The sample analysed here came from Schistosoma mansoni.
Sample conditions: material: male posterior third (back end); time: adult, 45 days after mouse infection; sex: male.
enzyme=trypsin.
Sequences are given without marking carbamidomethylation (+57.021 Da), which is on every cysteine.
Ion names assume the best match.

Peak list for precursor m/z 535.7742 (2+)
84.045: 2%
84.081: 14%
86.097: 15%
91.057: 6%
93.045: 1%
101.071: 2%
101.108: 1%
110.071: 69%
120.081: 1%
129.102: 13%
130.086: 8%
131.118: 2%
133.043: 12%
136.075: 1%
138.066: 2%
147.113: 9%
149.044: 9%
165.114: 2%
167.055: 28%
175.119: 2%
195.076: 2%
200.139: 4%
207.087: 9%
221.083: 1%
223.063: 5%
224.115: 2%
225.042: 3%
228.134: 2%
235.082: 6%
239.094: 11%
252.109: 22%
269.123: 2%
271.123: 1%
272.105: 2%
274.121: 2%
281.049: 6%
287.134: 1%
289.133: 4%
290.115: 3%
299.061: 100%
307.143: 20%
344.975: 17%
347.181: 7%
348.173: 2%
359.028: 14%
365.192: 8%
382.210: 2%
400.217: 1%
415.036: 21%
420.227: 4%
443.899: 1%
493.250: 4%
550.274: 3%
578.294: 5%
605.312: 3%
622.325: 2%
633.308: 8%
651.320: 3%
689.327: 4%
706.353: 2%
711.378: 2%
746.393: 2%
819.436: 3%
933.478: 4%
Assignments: 84.05 = immonium Q-NH3, 84.08 = immonium K-NH3, 86.10 = immonium L/I, 101.07 = immonium Q, 101.11 = immonium K, 110.07 = immonium H, 129.10 = y1-H2O, 130.09 = y1-NH3, 133.04 = immonium C(cam), 147.11 = y1, 200.14 = int(NI-CO), 224.12 = a2, 228.13 = int(NI), 235.08 = b2-NH3, 252.11 = b2, 269.12 = int(QGT-H2O), 274.12 = int(LC), 287.13 = int(QGT), 289.13 = y2-H2O, 290.12 = y2-NH3, 307.14 = y2, 347.18 = b3-H2O, 365.19 = b3, 400.22 = int(IQGT), 420.23 = y3, 493.25 = b4, 550.27 = b5, 578.29 = y5, 633.31 = b6-H2O, 651.32 = b6, 689.33 = y6-NH3, 706.35 = y6, 746.39 = b7-H2O, 819.44 = y7, 933.48 = y8
What it could be:
1) HNIQGTLCK 99%
Modified residues: only the fixed ones
Elemental formula: C44H75N15O14S
Monoisotopic mass: 1069.5339 Da
Precursor mass error: -0.0 ppm
Explained intensity: 51%
Cleavages seen: 8 of 8
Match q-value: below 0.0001
Neutral mass: 1069.534 Da
Stretches of unproven order: none